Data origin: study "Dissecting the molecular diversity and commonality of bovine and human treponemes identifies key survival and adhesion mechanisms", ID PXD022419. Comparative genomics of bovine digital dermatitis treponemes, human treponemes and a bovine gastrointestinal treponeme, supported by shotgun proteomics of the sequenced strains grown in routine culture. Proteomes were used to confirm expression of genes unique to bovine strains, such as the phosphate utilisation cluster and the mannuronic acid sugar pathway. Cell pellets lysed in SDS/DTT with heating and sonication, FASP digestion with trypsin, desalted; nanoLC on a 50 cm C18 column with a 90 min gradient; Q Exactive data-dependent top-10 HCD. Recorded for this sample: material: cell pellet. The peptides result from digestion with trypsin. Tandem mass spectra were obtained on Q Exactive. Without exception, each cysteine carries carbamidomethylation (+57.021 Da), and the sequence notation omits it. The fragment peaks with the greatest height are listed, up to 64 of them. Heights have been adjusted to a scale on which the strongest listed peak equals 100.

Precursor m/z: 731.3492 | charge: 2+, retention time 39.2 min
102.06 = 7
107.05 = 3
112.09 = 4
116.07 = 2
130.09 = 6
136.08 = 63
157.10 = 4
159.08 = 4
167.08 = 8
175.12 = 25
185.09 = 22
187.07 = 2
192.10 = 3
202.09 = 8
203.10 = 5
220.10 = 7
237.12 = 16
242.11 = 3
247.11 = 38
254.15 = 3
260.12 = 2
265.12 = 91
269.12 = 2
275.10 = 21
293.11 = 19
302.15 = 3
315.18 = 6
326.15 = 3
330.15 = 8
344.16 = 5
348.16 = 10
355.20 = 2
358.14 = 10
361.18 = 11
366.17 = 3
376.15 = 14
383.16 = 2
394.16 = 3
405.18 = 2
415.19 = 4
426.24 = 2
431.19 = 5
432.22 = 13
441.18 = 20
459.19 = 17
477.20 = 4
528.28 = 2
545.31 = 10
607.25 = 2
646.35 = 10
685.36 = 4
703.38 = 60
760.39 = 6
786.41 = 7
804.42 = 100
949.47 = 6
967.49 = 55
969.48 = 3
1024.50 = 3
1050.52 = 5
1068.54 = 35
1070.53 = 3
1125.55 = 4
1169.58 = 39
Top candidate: EYTTYTGTLAGER - very strong, 99%
Modifications: none
Theoretical neutral mass: 1460.6783 Da
Precursor error: +3.8 ppm
Explained intensity: 75%
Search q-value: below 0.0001
Identified fragments:
a1: 102.06
imm(R-NH3): 112.09
imm(Y): 136.08
internal-TG: 159.08
y1: 175.12
internal-TT-H2O: 185.09
internal-GE: 187.07
internal-TT: 203.10
internal-TGT-H2O: 242.11
internal-TGT: 260.12
a2: 265.12
b2-H2O: 275.10
b2: 293.11
y3-NH3: 344.16
y3: 361.18
a3: 366.17
b3-H2O: 376.15
b3: 394.16
y4-NH3: 415.19
y4: 432.22
b4-H2O: 477.20
y5-NH3: 528.28
y5: 545.31
y6: 646.35
y7-H2O: 685.36
y7: 703.38
y8-H2O: 786.41
y8: 804.42
y9: 967.49
y10-H2O: 1050.52
y10: 1068.54
y11: 1169.58